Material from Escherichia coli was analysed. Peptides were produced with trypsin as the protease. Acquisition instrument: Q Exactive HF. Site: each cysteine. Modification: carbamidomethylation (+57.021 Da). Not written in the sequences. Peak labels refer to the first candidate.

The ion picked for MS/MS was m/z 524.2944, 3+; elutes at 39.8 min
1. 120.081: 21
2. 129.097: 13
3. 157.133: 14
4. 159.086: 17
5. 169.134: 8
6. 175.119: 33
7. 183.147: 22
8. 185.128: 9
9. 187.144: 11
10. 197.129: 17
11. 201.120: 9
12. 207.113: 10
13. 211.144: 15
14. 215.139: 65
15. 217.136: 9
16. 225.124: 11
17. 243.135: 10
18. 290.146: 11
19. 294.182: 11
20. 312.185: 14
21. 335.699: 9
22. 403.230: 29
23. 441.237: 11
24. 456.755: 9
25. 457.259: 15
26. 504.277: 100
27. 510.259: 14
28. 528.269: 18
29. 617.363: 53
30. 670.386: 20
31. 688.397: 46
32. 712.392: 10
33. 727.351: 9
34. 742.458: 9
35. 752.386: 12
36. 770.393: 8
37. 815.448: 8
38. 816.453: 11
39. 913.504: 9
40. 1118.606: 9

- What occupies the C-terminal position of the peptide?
  Arginine, i.e. R.

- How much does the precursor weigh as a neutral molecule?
  Mass (neutral) 1569.861 Da, computed as (m/z − 1.00728) × 3.

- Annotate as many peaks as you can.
  175.119 -> y1 | 290.146 -> y2 | 403.230 -> y3 | 504.277 -> y4 | 617.363 -> y5 | 688.397 -> y6 | 1118.606 -> y10 | 243.135 -> b2 | 770.393 -> b7 | 670.386 -> y6-18 | 335.699 -> y6-18(2+) | 225.124 -> b2-18 | 752.386 -> b7-18 | 215.139 -> a2 | 157.133 -> int LA-28 | 185.128 -> int LA | 211.144 -> int LP | 441.237 -> int PLTE | 528.269 -> int PLTES

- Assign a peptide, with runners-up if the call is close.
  {"ELPLTESLALTIDR": "99%"}

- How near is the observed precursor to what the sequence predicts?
  theoretical_mz=524.2944; error=0.0 ppm.